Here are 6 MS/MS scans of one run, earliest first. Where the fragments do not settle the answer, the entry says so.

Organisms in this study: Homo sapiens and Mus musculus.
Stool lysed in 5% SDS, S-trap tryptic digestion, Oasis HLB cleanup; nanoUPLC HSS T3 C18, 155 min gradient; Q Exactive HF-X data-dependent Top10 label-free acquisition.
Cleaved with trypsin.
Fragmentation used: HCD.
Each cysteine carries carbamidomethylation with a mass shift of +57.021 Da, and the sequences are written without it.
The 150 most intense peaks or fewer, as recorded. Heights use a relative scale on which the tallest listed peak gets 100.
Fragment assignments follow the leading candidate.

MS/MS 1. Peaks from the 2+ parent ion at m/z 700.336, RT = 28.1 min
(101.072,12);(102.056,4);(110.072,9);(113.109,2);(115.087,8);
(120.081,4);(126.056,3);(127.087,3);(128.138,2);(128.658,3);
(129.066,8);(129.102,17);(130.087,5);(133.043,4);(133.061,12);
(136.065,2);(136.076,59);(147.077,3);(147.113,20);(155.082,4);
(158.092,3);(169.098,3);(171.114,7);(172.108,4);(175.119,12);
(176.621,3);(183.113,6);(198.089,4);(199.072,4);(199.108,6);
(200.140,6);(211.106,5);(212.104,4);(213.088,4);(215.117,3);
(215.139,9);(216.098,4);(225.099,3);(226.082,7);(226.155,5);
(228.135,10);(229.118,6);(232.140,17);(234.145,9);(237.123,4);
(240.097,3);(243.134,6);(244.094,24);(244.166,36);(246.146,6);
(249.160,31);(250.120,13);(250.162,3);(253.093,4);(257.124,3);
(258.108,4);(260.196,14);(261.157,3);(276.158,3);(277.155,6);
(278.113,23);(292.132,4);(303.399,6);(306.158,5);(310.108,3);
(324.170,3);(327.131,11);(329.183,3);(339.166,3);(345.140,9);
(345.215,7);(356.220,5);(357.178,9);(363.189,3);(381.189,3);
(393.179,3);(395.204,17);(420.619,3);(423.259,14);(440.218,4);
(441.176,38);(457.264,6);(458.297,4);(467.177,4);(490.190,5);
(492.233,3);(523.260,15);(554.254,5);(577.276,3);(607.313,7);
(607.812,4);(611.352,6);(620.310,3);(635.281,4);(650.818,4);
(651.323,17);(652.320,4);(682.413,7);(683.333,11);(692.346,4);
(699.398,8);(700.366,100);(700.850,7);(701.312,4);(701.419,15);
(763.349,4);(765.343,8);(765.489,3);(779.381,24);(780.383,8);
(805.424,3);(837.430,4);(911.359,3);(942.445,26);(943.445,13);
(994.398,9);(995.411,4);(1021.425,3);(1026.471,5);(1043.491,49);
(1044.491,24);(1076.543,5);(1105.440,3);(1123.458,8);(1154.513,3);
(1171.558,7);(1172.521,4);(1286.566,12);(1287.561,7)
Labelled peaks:
y1 +R: 175.119
y2 +G: 232.140
y3 +Y: 395.204
y4 +Q: 523.260
y5 +Q: 651.323
y6 +Q: 779.381
y7 +Y: 942.445
y8 +T: 1043.491
y9 +Q: 1171.558
y10 +N[+0.9840]: 1286.566
b2 +IN[+0.9840]: 229.118
b3 +Q: 357.178
y1-NH3: 158.092
y2-NH3: 215.117
y8-NH3: 1026.471
y9-NH3: 1154.513
y9-H2O 2+: 577.276
y10-NH3 2+: 635.281
b2-H2O: 211.106
b3-H2O: 339.166
b4-H2O: 440.218
a3: 329.183
internal N[+0.9840]QT-H2O: 327.131
internal N[+0.9840]QT: 345.140
internal QTY: 393.179
immonium Q: 101.072
immonium Y: 136.076
y6 iso1: 780.383
y7 iso1: 943.445
y8 iso1: 1044.491
y10 iso1: 1287.561
Sequence: IN[+0.9840]QTYQQQYGR
Confidence: moderate, 65%
Alternative assignments: INQ[+0.9840]TYQQQYGR (very weak, 30%)
Positional isomers that this scan does not fully resolve.
Organism: Mus musculus

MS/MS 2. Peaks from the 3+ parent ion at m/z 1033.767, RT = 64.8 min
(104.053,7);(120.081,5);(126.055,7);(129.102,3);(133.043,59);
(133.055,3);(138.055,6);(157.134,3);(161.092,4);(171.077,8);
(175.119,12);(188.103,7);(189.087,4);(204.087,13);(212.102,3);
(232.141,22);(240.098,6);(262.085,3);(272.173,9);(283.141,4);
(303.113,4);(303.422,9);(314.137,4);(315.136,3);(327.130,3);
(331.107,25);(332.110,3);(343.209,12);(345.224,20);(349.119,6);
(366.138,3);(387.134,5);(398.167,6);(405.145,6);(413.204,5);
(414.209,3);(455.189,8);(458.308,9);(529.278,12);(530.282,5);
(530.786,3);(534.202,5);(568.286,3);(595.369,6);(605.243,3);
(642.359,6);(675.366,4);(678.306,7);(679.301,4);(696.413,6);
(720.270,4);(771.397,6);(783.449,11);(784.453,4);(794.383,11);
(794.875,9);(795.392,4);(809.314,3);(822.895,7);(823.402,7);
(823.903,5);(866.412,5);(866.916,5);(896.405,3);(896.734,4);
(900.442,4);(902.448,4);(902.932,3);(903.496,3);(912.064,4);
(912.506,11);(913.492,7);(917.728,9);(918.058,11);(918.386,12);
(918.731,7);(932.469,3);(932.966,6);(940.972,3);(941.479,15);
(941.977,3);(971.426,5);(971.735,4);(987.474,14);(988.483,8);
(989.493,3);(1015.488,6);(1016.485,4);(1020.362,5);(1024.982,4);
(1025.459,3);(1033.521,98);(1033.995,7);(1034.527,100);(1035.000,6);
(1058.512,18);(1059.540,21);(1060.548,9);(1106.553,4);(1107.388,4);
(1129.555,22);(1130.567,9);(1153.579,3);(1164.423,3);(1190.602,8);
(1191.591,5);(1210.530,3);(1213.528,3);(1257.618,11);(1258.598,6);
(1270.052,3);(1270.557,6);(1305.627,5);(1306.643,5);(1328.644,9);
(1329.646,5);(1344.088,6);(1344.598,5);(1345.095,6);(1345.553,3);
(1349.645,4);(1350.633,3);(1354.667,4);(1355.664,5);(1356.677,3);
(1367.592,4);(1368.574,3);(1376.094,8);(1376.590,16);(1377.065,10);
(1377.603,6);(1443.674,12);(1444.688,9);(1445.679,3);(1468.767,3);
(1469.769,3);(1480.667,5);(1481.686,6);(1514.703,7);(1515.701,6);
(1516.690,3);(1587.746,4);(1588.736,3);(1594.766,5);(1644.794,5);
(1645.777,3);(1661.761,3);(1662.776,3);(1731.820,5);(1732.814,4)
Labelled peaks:
y1 +R: 175.119
y2 +G: 232.141
y3 +I: 345.224
y4 +I: 458.308
y5 +H: 595.369
y6 +T: 696.413
y7 +S: 783.449
y10 +MFE: 1190.602
y11 +D: 1305.627
y14 +PGQ: 1587.746
y14 2+: 794.383
y15 +G: 1644.794
y15 2+: 822.895
y16 +S: 1731.820
y16 2+: 866.412
y24 2+: 1270.052
y26 2+ +PN[+0.9840]: 1376.094
y26 3+: 917.728
b2 +ST: 189.087
b3 +C: 349.119
y26-CH4SO 2+: 1344.088
b2-H2O: 171.077
b3-H2O: 331.107
a2: 161.092
internal GGP: 212.102
internal PGQ: 283.141
internal PN[+0.9840]GG: 327.130
internal PGQD: 398.167
internal ESTH: 455.189
immonium M: 104.053
immonium F: 120.081
immonium C(cam): 133.043
b3-H2O iso1: 332.110
y7 iso1: 784.453
y15 2+ iso1: 823.402
y15 2+ iso2: 823.903
y16 2+ iso1: 866.916
y26 3+ iso1: 918.058
y26 3+ iso2: 918.386
y24 2+ iso1: 1270.557
y26-CH4SO 2+ iso1: 1344.598
y26-CH4SO 2+ iso2: 1345.095
y26 2+ iso1: 1376.590
y16 iso1: 1732.814
Sequence: STCPN[+0.9840]GGPSM[+15.9949]CMASGPGQDMFESTHIIGR
Confidence: strong, 85%
Elemental formula: C124H195N37O46S5 | Organism: Mus musculus | Order taken from the database: S1-T2, P4-N5, G6-A13, P16-Q18, M20-E22

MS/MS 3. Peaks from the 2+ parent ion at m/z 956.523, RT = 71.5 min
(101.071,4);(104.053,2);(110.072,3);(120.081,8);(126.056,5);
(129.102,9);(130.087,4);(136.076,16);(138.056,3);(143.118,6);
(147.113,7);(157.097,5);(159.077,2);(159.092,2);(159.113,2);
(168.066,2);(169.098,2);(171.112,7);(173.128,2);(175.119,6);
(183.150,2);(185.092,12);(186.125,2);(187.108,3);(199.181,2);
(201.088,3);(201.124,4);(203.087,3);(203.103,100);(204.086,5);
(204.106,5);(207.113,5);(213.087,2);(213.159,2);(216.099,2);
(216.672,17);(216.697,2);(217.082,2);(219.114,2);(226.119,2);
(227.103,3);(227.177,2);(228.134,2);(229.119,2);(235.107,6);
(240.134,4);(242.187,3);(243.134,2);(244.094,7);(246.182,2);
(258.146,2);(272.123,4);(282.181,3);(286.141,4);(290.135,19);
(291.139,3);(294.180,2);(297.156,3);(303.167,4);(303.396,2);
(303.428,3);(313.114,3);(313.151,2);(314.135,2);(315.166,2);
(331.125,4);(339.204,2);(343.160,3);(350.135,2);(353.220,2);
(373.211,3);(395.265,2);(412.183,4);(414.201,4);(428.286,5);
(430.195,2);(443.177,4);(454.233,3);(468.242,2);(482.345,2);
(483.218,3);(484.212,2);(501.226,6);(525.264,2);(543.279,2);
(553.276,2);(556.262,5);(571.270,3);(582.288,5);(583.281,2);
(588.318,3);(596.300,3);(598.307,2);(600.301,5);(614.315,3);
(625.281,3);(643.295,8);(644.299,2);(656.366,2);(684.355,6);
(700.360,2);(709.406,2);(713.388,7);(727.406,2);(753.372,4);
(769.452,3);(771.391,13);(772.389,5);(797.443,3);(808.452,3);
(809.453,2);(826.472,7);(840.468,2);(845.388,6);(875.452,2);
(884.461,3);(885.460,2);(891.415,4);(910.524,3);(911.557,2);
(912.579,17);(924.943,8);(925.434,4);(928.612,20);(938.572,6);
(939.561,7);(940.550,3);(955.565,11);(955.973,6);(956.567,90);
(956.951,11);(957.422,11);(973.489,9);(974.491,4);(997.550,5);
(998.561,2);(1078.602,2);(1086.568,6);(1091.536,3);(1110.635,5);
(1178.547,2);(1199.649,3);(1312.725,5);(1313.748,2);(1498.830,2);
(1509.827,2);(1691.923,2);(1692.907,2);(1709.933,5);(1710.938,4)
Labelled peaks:
y2 +PS: 203.103
y3 +S: 290.135
y8: 845.388
y9 +K: 973.489
y10 +L: 1086.568
y11 +L: 1199.649
y12 +L: 1312.725
y14 +SV: 1498.830
b2 +AV: 171.112
b3 +D: 286.141
b4 +Q: 414.201
b5 +S: 501.226
b6 +V: 600.301
b7 +L: 713.388
b8 +L: 826.472
b9 +L: 939.561
b14: 1509.827
b16 +LS: 1709.933
y2-H2O: 185.092
y3-H2O: 272.123
b5-H2O: 483.218
b5-NH3: 484.212
b6-H2O: 582.288
b6-NH3: 583.281
b8-H2O: 808.452
b16-H2O: 1691.923
a2: 143.118
a3: 258.146
a9: 911.557
internal SV-CO: 159.113
internal SV-H2O: 169.098
internal LS-CO: 173.128
internal SV: 187.108
internal LL-CO: 199.181
internal LS: 201.124
internal VL: 213.159
internal QS: 216.099
internal ES: 217.082
internal PE: 227.103
internal LL: 227.177
internal LK: 242.187
internal EL: 243.134
internal DQ: 244.094
internal QSV-H2O: 297.156
internal DQS-H2O: 313.114
internal PES: 314.135
internal QSV: 315.166
internal DQS: 331.125
internal VDQ: 343.160
internal VDQS: 430.195
internal PESE: 443.177
internal PESEL: 556.262
internal PESELS: 643.295
immonium Q: 101.071
y2 iso1: 204.106
y3 iso1: 291.139
internal PESELS iso1: 644.299
b8-H2O iso1: 809.453
y9 iso1: 974.491
b16 iso1: 1710.938
Sequence: AVDQSVLLLKPESELSPS
Confidence: very strong, 99%
Elemental formula: C84H142N20O30 | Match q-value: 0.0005 | Organism: Mus musculus | Order taken from the database: A1-V2, P11-E14, P17-S18

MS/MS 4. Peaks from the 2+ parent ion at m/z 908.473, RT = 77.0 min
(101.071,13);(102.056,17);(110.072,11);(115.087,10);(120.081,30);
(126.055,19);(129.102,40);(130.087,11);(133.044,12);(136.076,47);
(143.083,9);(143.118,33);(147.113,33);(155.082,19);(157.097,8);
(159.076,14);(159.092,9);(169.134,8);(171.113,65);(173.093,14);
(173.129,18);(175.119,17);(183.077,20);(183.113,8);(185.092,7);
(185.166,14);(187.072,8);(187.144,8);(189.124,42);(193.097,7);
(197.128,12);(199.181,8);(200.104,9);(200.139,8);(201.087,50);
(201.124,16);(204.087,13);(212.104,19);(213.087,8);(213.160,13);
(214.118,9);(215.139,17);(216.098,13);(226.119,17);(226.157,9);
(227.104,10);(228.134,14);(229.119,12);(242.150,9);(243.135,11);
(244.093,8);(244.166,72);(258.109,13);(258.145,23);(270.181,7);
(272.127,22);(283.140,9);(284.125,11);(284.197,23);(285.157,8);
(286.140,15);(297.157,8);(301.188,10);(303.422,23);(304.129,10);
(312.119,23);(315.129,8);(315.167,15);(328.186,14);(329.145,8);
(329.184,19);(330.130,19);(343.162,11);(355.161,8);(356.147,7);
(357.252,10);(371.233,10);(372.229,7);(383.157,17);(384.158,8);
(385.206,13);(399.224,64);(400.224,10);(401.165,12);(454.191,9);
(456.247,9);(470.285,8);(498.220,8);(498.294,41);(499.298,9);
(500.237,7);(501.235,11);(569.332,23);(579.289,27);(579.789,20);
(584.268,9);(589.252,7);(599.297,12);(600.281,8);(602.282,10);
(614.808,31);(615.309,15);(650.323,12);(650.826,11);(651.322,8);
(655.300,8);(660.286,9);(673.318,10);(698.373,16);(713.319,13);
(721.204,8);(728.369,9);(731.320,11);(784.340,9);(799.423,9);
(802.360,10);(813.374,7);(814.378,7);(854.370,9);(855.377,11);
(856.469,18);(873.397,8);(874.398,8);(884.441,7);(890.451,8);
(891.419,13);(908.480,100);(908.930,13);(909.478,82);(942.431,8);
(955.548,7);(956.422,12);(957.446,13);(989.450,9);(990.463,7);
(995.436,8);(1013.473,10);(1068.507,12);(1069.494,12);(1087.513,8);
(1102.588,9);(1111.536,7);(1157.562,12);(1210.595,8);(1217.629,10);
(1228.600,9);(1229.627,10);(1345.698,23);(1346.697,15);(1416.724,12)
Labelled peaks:
y2 +IG: 189.124
b2 +AV: 171.113
b3 +L: 284.197
b4 +D: 399.224
b5 +V: 498.294
b6 +A: 569.332
b7 +E: 698.373
b8 +T: 799.423
b12: 1157.562
b13 +A: 1228.600
y3-H2O: 270.181
b13-H2O: 1210.595
a2: 143.118
internal AAA: 214.118
internal TGV: 258.145
internal EAA: 272.127
internal AAAA: 285.157
internal DVA: 286.140
internal AAAT: 315.167
internal VLD: 328.186
internal ATGV: 329.184
internal EAAA: 343.162
immonium E: 102.056
b4 iso1: 400.224
b5 iso1: 499.298
Sequence: AVLDVAETGTEAAAATGVIG
Confidence: very strong, 99%
Elemental formula: C77H130N20O30 | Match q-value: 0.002 | Organism: Mus musculus | Order taken from the database: A1-V2, G9-A12, A14-V18, I19-G20

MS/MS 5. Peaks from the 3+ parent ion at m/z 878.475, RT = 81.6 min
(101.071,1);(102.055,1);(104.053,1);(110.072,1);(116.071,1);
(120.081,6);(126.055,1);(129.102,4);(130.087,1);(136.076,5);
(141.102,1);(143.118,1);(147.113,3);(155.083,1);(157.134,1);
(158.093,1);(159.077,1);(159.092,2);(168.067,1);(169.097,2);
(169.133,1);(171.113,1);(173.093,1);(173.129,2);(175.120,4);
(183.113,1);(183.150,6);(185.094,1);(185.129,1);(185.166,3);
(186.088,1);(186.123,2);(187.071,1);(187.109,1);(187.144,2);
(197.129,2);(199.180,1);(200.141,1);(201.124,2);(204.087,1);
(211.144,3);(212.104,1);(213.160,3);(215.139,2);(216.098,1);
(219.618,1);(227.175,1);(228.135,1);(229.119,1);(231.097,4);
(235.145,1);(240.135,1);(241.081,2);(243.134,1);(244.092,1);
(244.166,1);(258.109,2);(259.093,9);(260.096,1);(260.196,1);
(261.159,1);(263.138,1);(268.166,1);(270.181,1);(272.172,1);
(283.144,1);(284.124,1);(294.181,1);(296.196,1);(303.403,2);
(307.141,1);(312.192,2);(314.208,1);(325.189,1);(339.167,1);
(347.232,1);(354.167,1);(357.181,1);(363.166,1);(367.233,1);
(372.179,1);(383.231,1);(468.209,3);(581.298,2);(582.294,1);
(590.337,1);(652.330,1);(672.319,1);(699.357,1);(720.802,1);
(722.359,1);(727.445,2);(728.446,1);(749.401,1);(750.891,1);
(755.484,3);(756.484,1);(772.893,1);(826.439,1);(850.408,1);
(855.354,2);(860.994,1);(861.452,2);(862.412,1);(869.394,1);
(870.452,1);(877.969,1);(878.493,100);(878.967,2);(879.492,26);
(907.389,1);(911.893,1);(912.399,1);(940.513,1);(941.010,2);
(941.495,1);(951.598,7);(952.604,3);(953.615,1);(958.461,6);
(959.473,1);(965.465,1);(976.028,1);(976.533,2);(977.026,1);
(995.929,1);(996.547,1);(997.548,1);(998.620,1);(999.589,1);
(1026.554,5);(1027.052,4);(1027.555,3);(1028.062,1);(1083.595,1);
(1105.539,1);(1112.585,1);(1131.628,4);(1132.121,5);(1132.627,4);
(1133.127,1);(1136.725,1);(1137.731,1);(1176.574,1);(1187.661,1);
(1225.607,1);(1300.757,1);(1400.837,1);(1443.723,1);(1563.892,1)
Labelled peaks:
y1 +R: 175.120
y7: 755.484
y9 +PV: 951.598
y11 +GK: 1136.725
y13 +TY: 1400.837
y14 +Y: 1563.892
y17 2+ +CGV: 940.513
y18 2+ +A: 976.028
y19 2+ +T: 1026.554
y21 2+ +PI: 1131.628
b2 +EE: 259.093
b3 +L: 372.179
y1-NH3: 158.093
y3-H2O 2+: 186.123
b2-H2O: 241.081
b3-H2O: 354.167
a1: 102.055
a2: 231.097
internal PGL: 268.166
internal GLV: 270.181
internal PVP: 294.181
internal LVT-H2O: 296.196
internal PIT: 312.192
internal LVT: 314.208
internal VPGL: 367.233
internal PITA: 383.231
immonium Y: 136.076
b2 iso1: 260.096
y7 iso1: 756.484
y17 2+ iso1: 941.010
y9 iso1: 952.604
y9 iso2: 953.615
y18 2+ iso1: 976.533
y18 2+ iso2: 977.026
y19 2+ iso1: 1027.052
y19 2+ iso2: 1027.555
y19 2+ iso3: 1028.062
y21 2+ iso1: 1132.121
y21 2+ iso2: 1132.627
y21 2+ iso3: 1133.127
y11 iso1: 1137.731
Sequence: EELPITACGVYTYGKPVPGLVTLR
Confidence: strong, 90%
Elemental formula: C120H193N29O35S | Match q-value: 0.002 | Organism: Mus musculus | Order taken from the database: P4-I5, C8-V10, T12-Y13, G14-K15, P16-V17, P18-L23

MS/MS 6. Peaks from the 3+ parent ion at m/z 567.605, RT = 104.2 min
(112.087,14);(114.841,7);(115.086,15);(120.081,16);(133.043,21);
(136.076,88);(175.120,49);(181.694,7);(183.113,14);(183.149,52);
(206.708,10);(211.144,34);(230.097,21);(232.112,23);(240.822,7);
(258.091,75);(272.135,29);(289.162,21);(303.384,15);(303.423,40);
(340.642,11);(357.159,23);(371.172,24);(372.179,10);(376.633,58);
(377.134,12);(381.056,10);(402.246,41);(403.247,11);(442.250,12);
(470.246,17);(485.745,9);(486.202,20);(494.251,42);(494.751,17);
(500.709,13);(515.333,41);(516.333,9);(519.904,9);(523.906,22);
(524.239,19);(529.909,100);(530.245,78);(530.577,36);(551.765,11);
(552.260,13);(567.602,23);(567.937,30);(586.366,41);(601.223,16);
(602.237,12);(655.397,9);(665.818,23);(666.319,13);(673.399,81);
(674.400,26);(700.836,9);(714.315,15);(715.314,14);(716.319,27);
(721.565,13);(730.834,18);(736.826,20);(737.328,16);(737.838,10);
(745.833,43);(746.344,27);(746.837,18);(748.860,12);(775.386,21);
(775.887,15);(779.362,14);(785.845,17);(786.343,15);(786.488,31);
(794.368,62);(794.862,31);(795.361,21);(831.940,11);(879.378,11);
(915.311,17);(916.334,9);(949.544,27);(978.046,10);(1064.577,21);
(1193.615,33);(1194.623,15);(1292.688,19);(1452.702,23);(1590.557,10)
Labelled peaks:
y1 +R: 175.120
y2 +N: 289.162
y3 +L: 402.246
y4 +I: 515.333
y5 +A: 586.366
y6 +S: 673.399
y7 +L: 786.488
y8 +Y: 949.544
y9 +D: 1064.577
y11 2+ +VE[+37.9469]: 665.818
y12 2+ +C: 745.833
y13 2+ +P: 794.368
y13 3+: 529.909
b2 +LP: 211.144
b3 +C: 371.172
b4 +V: 470.246
b7 +E[+37.9469]DY: 915.311
y2-NH3: 272.135
y6-H2O: 655.397
y12-H2O 2+: 736.826
y13-NH3 2+: 785.845
a2: 183.149
a4: 442.250
parent 3+: 567.602
internal PC-CO: 230.097
internal PC: 258.091
internal PCV: 357.159
immonium R-NH3: 112.087
immonium C(cam): 133.043
immonium Y: 136.076
b3 iso1: 372.179
y3 iso1: 403.247
y4 iso1: 516.333
y13 3+ iso1: 530.245
y13 3+ iso2: 530.577
parent 3+ iso1: 567.937
y11 2+ iso1: 666.319
y6 iso1: 674.400
y12-H2O 2+ iso1: 737.328
y13-NH3 2+ iso1: 786.343
Sequence: LPCVEDYLSAILNR and a calcium ion in place of two protons (+37.947 Da), position not fixed by the fragments
Confidence: strong, 90%
Organism: Mus musculus